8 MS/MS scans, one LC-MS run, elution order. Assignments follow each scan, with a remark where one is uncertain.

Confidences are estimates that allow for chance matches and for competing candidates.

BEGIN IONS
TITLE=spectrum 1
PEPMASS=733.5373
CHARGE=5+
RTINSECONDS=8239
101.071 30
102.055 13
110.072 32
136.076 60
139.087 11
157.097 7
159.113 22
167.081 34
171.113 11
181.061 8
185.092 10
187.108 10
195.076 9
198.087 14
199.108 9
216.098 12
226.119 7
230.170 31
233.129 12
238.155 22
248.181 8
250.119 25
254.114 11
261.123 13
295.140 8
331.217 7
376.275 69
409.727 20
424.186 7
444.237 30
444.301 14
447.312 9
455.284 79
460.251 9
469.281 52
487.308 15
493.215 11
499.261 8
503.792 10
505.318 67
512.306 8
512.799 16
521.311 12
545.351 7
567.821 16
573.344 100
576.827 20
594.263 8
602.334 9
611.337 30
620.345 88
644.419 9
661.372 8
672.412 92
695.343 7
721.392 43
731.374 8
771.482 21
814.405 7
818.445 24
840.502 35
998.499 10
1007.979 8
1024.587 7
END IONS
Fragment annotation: 376.275 (y1 +K[TMT6plex]); 505.318 (y2 +E); 620.345 (y3 +D); 721.392 (y4 +T); 818.445 (y5 +P); 409.727 (y5²⁺); 331.217 (b1 +[TMT6plex]-T); 444.301 (b2 +L); 573.344 (b3 +E); 672.412 (b4 +V); 771.482 (b5 +V); 487.308 (y2-H2O); 602.334 (y3-H2O); 444.237 (y6-H3PO4²⁺); 840.502 (b6-H3PO4); 1024.587 (b8-H3PO4); 545.351 (a3); 644.419 (a4); 157.097 (internal PS-CO); 159.113 (internal SV-CO); 167.081 (internal PS-H2O); 171.113 (internal PT-CO); 185.092 (internal PS); 187.108 (internal SV); 198.087 (internal SQ-H2O); 199.108 (internal PT); 216.098 (internal SQ); 233.129 (internal PY-CO); 261.123 (internal PY); 424.186 (internal PYY); 101.071 (immonium Q); 102.055 (immonium E); 110.072 (immonium H); 136.076 (immonium Y); 230.170 (tag ion)
Putative peptide: [TMT6plex]-TLEVVS[Phospho]PSQSVTGSAGHT[Phospho]PYYQS[Phospho]PTDEK[TMT6plex] 0.80

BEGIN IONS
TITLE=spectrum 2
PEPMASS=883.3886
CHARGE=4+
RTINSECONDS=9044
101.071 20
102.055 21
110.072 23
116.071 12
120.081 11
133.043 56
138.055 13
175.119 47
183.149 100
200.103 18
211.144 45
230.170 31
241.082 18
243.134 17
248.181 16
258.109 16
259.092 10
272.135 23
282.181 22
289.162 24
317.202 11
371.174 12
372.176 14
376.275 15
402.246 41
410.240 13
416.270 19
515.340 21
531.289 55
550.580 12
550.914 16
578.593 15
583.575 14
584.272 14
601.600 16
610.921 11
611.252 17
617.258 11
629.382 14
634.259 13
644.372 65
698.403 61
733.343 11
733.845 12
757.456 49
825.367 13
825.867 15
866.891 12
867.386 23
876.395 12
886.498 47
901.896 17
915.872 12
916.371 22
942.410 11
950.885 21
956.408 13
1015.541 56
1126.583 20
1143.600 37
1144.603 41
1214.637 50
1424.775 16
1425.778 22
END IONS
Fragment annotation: 175.119 (y1 +R); 289.162 (y2 +N); 402.246 (y3 +I); 531.289 (y4 +E); 644.372 (y5 +L); 757.456 (y6 +I); 886.498 (y7 +E); 1015.541 (y8 +E); 1143.600 (y9 +Q); 1214.637 (y10 +A); 1424.775 (y12 +PL); 317.202 (b1 +[TMT6plex]-S); 416.270 (b2 +V); 515.340 (b3 +V); 629.382 (b4 +N); 272.135 (y2-NH3); 1126.583 (y9-NH3); 698.403 (b5-H3PO4); 733.343 (b11-H3PO4²⁺); 183.149 (internal PL-CO); 200.103 (internal AQ); 211.144 (internal PL); 241.082 (internal EE-H2O); 243.134 (internal EI); 258.109 (internal QE); 259.092 (internal EE); 282.181 (internal PLA); 371.174 (internal C[Carbamidomethyl]PL); 372.176 (internal PHH); 410.240 (internal PLAQ); 101.071 (immonium Q); 102.055 (immonium E); 110.072 (immonium H); 133.043 (immonium C(cam)); 230.170 (tag ion); 733.845 (b11-H3PO4²⁺ iso1); 1144.603 (y9 iso1); 1425.778 (y12 iso1)
Putative peptide: [TMT6plex]-SVVNS[Phospho]PHHS[Phospho]TQS[Phospho]DTC[Carbamidomethyl]PLAQEEILEINR 0.40 / [TMT6plex]-SVVNS[Phospho]PHHS[Phospho]TQSDT[Phospho]C[Carbamidomethyl]PLAQEEILEINR 0.25 / [TMT6plex]-SVVNS[Phospho]PHHST[Phospho]QS[Phospho]DTC[Carbamidomethyl]PLAQEEILEINR 0.15 / [TMT6plex]-SVVNS[Phospho]PHHST[Phospho]QSDT[Phospho]C[Carbamidomethyl]PLAQEEILEINR 0.10
The doubt is over which residue is modified.

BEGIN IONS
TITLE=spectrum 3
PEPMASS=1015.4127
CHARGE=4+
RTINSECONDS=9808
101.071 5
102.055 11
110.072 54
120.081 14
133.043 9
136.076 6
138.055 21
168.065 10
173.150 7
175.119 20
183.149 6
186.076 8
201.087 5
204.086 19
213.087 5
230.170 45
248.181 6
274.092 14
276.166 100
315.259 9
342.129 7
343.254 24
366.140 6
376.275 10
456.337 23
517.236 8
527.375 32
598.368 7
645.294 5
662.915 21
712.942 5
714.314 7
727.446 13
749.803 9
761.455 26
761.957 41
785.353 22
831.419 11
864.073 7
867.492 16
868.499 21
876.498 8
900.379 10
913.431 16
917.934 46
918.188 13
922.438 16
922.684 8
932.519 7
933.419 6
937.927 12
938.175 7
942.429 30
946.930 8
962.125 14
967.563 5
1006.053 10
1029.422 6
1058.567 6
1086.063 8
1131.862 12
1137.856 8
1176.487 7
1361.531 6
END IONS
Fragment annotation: 175.119 (y1 +R); 276.166 (y2 +T); 343.254 (b1 +[TMT6plex]-L); 456.337 (b2 +L); 527.375 (b3 +A); 868.499 (b6 +PED); 967.563 (b7 +V); 662.915 (b8²⁺ +K[TMT6plex]); 517.236 (y5-H3PO4); 645.294 (y6-H3PO4); 761.455 (b10-H3PO4²⁺); 867.492 (b12-H3PO4²⁺); 315.259 (a1); 342.129 (internal PED); 101.071 (immonium Q); 102.055 (immonium E); 110.072 (immonium H); 120.081 (immonium F); 133.043 (immonium C(cam)); 230.170 (tag ion); 761.957 (b10-H3PO4²⁺ iso1)
Putative peptide: [TMT6plex]-LLAPEDVK[TMT6plex]QS[Phospho]PDEFC[Carbamidomethyl]HS[Phospho]DFEDAS[Phospho]QGS[Phospho]DTR 0.80

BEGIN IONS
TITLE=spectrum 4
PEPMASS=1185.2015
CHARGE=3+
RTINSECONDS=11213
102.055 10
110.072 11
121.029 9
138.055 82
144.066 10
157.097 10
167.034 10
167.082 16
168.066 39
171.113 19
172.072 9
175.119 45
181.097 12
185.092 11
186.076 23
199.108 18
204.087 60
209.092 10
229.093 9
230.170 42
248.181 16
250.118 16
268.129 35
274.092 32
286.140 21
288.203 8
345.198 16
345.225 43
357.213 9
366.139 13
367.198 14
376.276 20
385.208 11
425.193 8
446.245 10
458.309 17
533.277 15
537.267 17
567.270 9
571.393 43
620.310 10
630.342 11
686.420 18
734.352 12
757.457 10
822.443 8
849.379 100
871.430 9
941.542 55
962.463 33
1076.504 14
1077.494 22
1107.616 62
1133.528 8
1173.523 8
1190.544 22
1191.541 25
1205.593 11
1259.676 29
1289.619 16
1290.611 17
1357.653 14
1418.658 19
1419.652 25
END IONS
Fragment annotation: 175.119 (y1 +R); 288.203 (y2 +L); 345.225 (y3 +G); 458.309 (y4 +L); 571.393 (y5 +L); 686.420 (y6 +D); 757.457 (y7 +A); 941.542 (y9 +PS); 1205.593 (y11 +PS[Phospho]); 345.198 (b1 +[TMT6plex]-D); 446.245 (b2 +T); 533.277 (b3 +S); 620.310 (b4 +S); 734.352 (b5 +N); 849.379 (b6 +D); 962.463 (b7 +I); 1076.504 (b8 +N); 1133.528 (b9 +G); 1190.544 (b10 +G); 1289.619 (b11 +V); 1418.658 (b12 +E); 1107.616 (y11-H3PO4); 1173.523 (b10-NH3); 157.097 (internal GV); 167.082 (internal PS-H2O); 171.113 (internal LG); 172.072 (internal NG); 185.092 (internal PS); 229.093 (internal NGG); 268.129 (internal GVE-H2O); 286.140 (internal GVE); 385.208 (internal PSTV); 102.055 (immonium E); 230.170 (tag ion); 1191.541 (b10 iso1); 1290.611 (b11 iso1); 1419.652 (b12 iso1)
Putative peptide: [TMT6plex]-DTSSNDINGGVEPT[Phospho]PSTVST[Phospho]PS[Phospho]PSADLLGLR 0.30 / [TMT6plex]-DTSSNDINGGVEPTPSTVS[Phospho]T[Phospho]PS[Phospho]PSADLLGLR 0.15 / [TMT6plex]-DTSSNDINGGVEPTPS[Phospho]TVST[Phospho]PS[Phospho]PSADLLGLR 0.10 / [TMT6plex]-DTSSNDINGGVEPT[Phospho]PSTVS[Phospho]TPS[Phospho]PSADLLGLR 0.10
The doubt is over which residue is modified.

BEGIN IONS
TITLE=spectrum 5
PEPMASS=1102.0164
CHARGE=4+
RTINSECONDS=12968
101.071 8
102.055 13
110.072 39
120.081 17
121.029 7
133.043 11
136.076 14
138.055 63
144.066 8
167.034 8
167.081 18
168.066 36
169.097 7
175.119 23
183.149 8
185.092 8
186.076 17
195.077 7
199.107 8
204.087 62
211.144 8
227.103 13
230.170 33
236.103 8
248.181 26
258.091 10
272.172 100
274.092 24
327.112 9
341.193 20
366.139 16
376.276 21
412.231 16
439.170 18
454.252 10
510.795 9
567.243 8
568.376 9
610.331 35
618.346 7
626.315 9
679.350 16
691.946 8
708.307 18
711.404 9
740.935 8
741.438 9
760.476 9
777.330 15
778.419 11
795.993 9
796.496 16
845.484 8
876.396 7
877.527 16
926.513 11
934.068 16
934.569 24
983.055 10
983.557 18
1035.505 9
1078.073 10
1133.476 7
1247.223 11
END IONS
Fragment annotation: 175.119 (y1 +R); 272.172 (y2 +P); 439.170 (y3 +S[Phospho]); 708.307 (y6 +PTA); 1247.223 (y33³⁺); 454.252 (b5²⁺); 510.795 (b6²⁺ +L); 740.935 (b10²⁺); 926.513 (b13²⁺ +HAY); 983.055 (b14²⁺ +L); 341.193 (y3-H3PO4); 412.231 (y4-H3PO4); 610.331 (y6-H3PO4); 777.330 (y7-H3PO4); 876.396 (y8-H3PO4); 1133.476 (y10-H3PO4); 567.243 (y10-H3PO4²⁺); 568.376 (b3-H3PO4); 691.946 (b10-H3PO4²⁺); 760.476 (b11-H3PO4²⁺); 795.993 (b12-H3PO4²⁺); 877.527 (b13-H3PO4²⁺); 934.068 (b14-H3PO4²⁺); 167.081 (internal PS-H2O); 183.149 (internal LP-CO); 185.092 (internal PS); 199.107 (internal PT); 211.144 (internal LP); 258.091 (internal PC[Carbamidomethyl]); 101.071 (immonium Q); 110.072 (immonium H); 133.043 (immonium C(cam)); 136.076 (immonium Y); 230.170 (tag ion); 741.438 (b10²⁺ iso1); 796.496 (b12-H3PO4²⁺ iso1); 934.569 (b14-H3PO4²⁺ iso1); 983.557 (b14²⁺ iso1)
Putative peptide: [TMT6plex]-RLS[Phospho]LQLPILHHAYLPSIGGVDASC[Carbamidomethyl]VS[Phospho]PC[Carbamidomethyl]VS[Phospho]PTAS[Phospho]PR 0.70 / [TMT6plex]-RLS[Phospho]LQLPILHHAYLPSIGGVDAS[Phospho]C[Carbamidomethyl]VSPC[Carbamidomethyl]VS[Phospho]PTAS[Phospho]PR 0.10 / [TMT6plex]-RLS[Phospho]LQLPILHHAYLPS[Phospho]IGGVDASC[Carbamidomethyl]VSPC[Carbamidomethyl]VS[Phospho]PTAS[Phospho]PR 0.05
The doubt is over which residue is modified.

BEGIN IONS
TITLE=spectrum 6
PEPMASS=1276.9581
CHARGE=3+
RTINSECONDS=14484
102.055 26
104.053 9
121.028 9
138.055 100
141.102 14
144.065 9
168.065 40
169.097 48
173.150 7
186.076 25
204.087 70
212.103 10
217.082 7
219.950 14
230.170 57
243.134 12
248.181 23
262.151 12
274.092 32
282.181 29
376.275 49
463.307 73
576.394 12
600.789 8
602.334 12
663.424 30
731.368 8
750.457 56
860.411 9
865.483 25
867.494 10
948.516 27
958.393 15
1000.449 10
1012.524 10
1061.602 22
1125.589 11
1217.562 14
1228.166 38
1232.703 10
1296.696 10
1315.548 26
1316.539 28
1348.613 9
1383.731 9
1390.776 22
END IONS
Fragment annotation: 376.275 (y1 +K[TMT6plex]); 463.307 (y2 +S); 576.394 (y3 +I); 663.424 (y4 +S); 750.457 (y5 +S); 865.483 (y6 +D); 1012.524 (y7 +M[Oxidation]); 1125.589 (y8 +I); 958.393 (b6); 1315.548 (b9 +LED); 948.516 (y7-CH4SO); 1061.602 (y8-CH4SO); 602.334 (b4-H3PO4); 731.368 (b5-H3PO4); 860.411 (b6-H3PO4); 1217.562 (b9-H3PO4); 1348.613 (b10-H3PO4); 282.181 (internal PAI); 102.055 (immonium E); 104.053 (immonium M); 230.170 (tag ion)
Putative peptide: [TMT6plex]-TTTS[Phospho]EELEDMLESGNPAIFASGIIM[Oxidation]DSSISK[TMT6plex] via the M+1 peak 0.40 / [TMT6plex]-TTT[Phospho]SEELEDMLESGNPAIFASGIIM[Oxidation]DSSISK[TMT6plex] via the M+1 peak 0.20 / [TMT6plex]-TT[Phospho]TSEELEDMLESGNPAIFASGIIM[Oxidation]DSSISK[TMT6plex] via the M+1 peak 0.20 / [TMT6plex]-T[Phospho]TTSEELEDMLESGNPAIFASGIIM[Oxidation]DSSISK[TMT6plex] via the M+1 peak 0.10
The doubt is over which residue is modified.

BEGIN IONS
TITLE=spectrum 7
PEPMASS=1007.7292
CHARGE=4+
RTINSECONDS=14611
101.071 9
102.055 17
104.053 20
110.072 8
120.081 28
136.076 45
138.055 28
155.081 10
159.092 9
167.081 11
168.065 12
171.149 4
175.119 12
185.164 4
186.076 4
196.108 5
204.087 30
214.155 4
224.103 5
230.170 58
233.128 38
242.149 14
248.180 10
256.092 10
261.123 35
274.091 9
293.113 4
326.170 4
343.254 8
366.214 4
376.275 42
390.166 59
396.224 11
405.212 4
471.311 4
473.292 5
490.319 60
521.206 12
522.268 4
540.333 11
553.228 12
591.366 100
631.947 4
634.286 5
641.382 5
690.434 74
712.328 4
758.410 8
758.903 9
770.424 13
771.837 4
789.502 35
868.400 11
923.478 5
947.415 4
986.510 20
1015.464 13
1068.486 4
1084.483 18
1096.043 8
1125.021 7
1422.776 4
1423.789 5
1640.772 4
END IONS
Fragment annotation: 376.275 (y1 +K[TMT6plex]); 490.319 (y2 +N); 591.366 (y3 +T); 690.434 (y4 +V); 789.502 (y5 +V); 1422.776 (y10); 343.254 (b1 +[TMT6plex]-L); 471.311 (b2 +Q); 868.400 (b5 +S[Phospho]TE); 1015.464 (b6 +F); 473.292 (y2-NH3); 540.333 (b3-H3PO4); 641.382 (b4-H3PO4); 770.424 (b5-H3PO4); 1084.483 (b7-H3PO4); 155.081 (internal PG); 214.155 (internal LQ-CO); 233.128 (internal YP-CO); 242.149 (internal LQ); 261.123 (internal YP); 293.113 (internal YE); 390.166 (internal PYE); 396.224 (internal PGLQ); 405.212 (internal QIY); 521.206 (internal PYEM); 553.228 (internal YPYE); 634.286 (internal PYEML); 101.071 (immonium Q); 102.055 (immonium E); 104.053 (immonium M); 120.081 (immonium F); 136.076 (immonium Y); 230.170 (tag ion); 1423.789 (y10 iso1)
Putative peptide: [TMT6plex]-LQS[Phospho]TEFS[Phospho]PSGSEAGS[Phospho]PGLQIYPYEMLVVTNK[TMT6plex] 0.40 / [TMT6plex]-LQS[Phospho]TEFS[Phospho]PS[Phospho]GSEAGSPGLQIYPYEMLVVTNK[TMT6plex] 0.10 / [TMT6plex]-LQS[Phospho]TEFS[Phospho]PSGS[Phospho]EAGSPGLQIYPYEMLVVTNK[TMT6plex] 0.10 / [TMT6plex]-LQST[Phospho]EFS[Phospho]PSGSEAGS[Phospho]PGLQIYPYEMLVVTNK[TMT6plex] 0.10
The doubt is over which residue is modified.

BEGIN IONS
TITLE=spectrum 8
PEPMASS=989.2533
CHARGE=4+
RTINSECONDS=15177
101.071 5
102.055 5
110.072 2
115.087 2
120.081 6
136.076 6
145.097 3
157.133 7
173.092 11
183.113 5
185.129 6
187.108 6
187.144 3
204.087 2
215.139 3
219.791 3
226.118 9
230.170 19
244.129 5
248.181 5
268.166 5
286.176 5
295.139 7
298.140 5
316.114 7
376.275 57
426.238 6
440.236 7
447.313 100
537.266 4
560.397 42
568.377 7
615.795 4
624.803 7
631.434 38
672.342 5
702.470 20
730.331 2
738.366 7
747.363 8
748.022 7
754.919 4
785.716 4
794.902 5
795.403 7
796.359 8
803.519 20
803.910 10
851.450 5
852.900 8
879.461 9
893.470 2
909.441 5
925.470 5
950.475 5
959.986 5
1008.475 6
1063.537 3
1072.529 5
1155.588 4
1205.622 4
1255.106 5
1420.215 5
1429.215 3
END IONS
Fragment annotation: 376.275 (y1 +K[TMT6plex]); 447.313 (y2 +A); 560.397 (y3 +L); 631.434 (y4 +A); 702.470 (y5 +A); 803.519 (y6 +T); 879.461 (b5); 440.236 (b5²⁺); 796.359 (b12²⁺); 852.900 (b13²⁺ +L); 909.441 (b14²⁺ +L); 568.377 (b3-H3PO4); 730.331 (b11-H2O²⁺); 747.363 (b12-H3PO4²⁺); 803.910 (b13-H3PO4²⁺); 1008.475 (b16-H3PO4²⁺); 145.097 (internal AT-CO); 157.133 (internal LA-CO); 173.092 (internal AT); 185.129 (internal LA); 187.108 (internal VS); 187.144 (internal TL-CO); 215.139 (internal TL); 226.118 (internal PQ); 244.129 (internal TAA); 268.166 (internal LAT-H2O); 286.176 (internal LAT); 316.114 (internal AED); 101.071 (immonium Q); 102.055 (immonium E); 230.170 (tag ion)
Putative peptide: [TMT6plex]-RLS[Phospho]NVSS[Phospho]SGSINLLES[Phospho]PQLATLAEDVTAALAK[TMT6plex] 0.25 / [TMT6plex]-RLS[Phospho]NVS[Phospho]SSGSINLLES[Phospho]PQLATLAEDVTAALAK[TMT6plex] 0.20 / [TMT6plex]-RLS[Phospho]NVSSSGS[Phospho]INLLES[Phospho]PQLATLAEDVTAALAK[TMT6plex] 0.20 / [TMT6plex]-RLS[Phospho]NVSSS[Phospho]GSINLLES[Phospho]PQLATLAEDVTAALAK[TMT6plex] 0.20
The doubt is over which residue is modified.

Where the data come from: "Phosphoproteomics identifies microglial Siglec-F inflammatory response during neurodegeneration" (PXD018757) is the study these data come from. The origin of the sample is Mus musculus. Sample details: method: TMT labelled, phosphopeptide enrichment, LC-MS/MS. Proteins were proteolysed with trypsin. Fragmentation technique: HCD.